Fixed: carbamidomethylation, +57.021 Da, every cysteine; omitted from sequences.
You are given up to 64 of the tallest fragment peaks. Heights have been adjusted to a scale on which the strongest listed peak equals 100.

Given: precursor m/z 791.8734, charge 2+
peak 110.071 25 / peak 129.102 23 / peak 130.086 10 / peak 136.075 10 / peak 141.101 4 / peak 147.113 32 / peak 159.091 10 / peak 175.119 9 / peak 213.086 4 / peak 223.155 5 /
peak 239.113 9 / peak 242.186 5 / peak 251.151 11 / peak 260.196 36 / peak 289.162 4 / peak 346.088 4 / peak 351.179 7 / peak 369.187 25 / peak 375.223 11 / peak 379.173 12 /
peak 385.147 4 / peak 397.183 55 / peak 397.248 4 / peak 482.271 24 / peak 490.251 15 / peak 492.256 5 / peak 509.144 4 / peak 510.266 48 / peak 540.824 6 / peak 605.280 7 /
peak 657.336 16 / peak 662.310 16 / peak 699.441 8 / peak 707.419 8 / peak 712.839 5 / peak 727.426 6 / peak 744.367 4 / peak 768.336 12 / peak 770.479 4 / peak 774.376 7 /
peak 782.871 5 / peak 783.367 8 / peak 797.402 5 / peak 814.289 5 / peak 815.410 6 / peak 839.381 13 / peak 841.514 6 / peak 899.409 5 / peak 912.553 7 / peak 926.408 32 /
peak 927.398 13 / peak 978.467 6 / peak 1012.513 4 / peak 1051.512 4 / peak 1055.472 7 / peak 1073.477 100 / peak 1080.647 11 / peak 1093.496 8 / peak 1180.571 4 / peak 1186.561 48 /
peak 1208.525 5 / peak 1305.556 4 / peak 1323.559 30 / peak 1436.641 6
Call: ASTHIFSAYDDDLK
Probability correct: 99%
Other contenders: none found
PTMs: none
Elemental formula: C70H103N17O25
Precursor mass error: +0.7 ppm
Bond coverage: 12 of 13
Peak labels: 110.071: imm H; 129.102: y1-H2O; 130.086: y1-NH3; 136.075: imm Y; 147.113: y1; 223.155: HI-CO internal; 239.113: TH internal; 242.186: y2-H2O; 251.151: HI internal; 260.196: y2; 346.088: DDD internal; 369.187: a4; 375.223: y3; 379.173: b4-H2O; 397.183: b4; 482.271: a5; 490.251: y4; 492.256: b5-H2O; 510.266: b5; 605.280: y5; 657.336: b6; 662.310: y11^2+; 712.839: y12^2+; 744.367: b7; 768.336: y6; 782.871: precursor-H2O^2+; 783.367: precursor-NH3^2+; 797.402: b8-H2O; 815.410: b8; 839.381: y7; 926.408: y8; 978.467: b9; 1055.472: y9-H2O; 1073.477: y9; 1093.496: b10; 1186.561: y10; 1208.525: b11; 1323.559: b12; 1436.641: b13

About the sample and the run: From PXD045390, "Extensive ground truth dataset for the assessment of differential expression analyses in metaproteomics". Proteolysis was carried out with trypsin. Data were collected with HCD fragmentation on Orbitrap Exploris 480.